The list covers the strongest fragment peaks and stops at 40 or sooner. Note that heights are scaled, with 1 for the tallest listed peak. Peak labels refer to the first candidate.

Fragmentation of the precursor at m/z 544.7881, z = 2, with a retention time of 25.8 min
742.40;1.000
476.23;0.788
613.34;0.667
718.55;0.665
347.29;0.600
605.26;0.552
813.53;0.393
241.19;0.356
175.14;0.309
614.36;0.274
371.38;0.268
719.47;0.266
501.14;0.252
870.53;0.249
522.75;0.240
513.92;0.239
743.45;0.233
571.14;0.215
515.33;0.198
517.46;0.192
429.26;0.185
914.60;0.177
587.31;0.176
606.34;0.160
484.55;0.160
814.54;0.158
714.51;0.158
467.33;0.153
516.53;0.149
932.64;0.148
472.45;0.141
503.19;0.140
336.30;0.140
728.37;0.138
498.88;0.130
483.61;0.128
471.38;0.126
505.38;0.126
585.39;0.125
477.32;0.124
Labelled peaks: {"175.14": "y1", "347.29": "y3", "371.38": "b3", "467.33": "b4-NH3", "476.23": "y4", "477.32": "y4 iso1", "484.55": "b4", "587.31": "y5-H2O", "605.26": "y5", "606.34": "y5 iso1", "613.34": "b5", "614.36": "b5 iso1", "718.55": "y6", "719.47": "y6 iso1", "742.40": "b6", "743.45": "b6 iso1", "813.53": "b7", "814.54": "b7 iso1", "914.60": "b8"}
Peptide candidates:
1) [+42.0106]-ATRLEEATR (confidence 99%)
PTMs: acetylation on the N-terminus
Molecular formula: C44H77N15O17
Calculated monoisotopic mass: 1087.5622 Da
Precursor error: -0.5 ppm
Intensity explained: 65%
Cleavages seen: 6 of 8
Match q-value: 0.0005
Observed mass: 1087.562 Da

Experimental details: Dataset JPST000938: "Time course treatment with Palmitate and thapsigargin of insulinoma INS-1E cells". Sample origin: Rattus rattus. Sample details: material: INS-1E insulinoma cells; strain: INS-1E. Proteins were subjected to digestion with trypsin. The instrument was LTQ Orbitrap Velos, and the fragmentation method was CID. Expect fragment mass errors of up to 0.5 m/z.